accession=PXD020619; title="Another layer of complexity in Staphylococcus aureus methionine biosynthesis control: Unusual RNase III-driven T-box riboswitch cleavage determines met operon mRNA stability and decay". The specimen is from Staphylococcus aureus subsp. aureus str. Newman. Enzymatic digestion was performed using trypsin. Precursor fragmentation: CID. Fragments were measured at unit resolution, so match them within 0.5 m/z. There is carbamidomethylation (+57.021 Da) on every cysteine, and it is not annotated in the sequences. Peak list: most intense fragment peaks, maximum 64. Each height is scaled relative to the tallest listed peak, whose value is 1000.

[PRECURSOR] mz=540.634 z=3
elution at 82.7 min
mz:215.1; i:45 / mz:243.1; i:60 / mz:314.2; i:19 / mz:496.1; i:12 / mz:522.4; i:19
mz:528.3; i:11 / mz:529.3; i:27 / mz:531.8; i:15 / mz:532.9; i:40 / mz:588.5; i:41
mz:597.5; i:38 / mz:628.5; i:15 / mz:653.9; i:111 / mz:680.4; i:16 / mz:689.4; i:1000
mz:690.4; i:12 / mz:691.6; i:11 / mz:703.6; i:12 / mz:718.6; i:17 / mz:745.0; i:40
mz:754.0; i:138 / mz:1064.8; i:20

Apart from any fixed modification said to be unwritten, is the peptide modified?
Yes. To report: a heavy SILAC label on K13 and a heavy SILAC label on K14.

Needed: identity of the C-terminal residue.
Lysine, symbol K.

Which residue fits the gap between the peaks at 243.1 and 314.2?
The observed gap, 71.1, agrees with the residue mass of alanine (A), 71.0.

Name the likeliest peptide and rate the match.
LEALEPFESAEIK[Label:13C(6)15N(2)]K[Label:13C(6)15N(2)]
Certainty: 99%
Competing matches: none

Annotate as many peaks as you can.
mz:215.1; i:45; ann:a2+ / mz:243.1; i:60; ann:b2+ / mz:314.2; i:19; ann:b3+ / mz:496.1; i:12; ann:n/a / mz:522.4; i:19; ann:n/a
mz:528.3; i:11; ann:n/a / mz:529.3; i:27; ann:n/a / mz:531.8; i:15; ann:n/a / mz:532.9; i:40; ann:y9++ / mz:588.5; i:41; ann:y10-H2O++
mz:597.5; i:38; ann:y10++ / mz:628.5; i:15; ann:n/a / mz:653.9; i:111; ann:y11++ / mz:680.4; i:16; ann:n/a / mz:689.4; i:1000; ann:y12++
mz:690.4; i:12; ann:n/a / mz:691.6; i:11; ann:n/a / mz:703.6; i:12; ann:n/a / mz:718.6; i:17; ann:n/a / mz:745.0; i:40; ann:y13-H2O++
mz:754.0; i:138; ann:y13++ / mz:1064.8; i:20; ann:y9+

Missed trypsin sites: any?
Zero.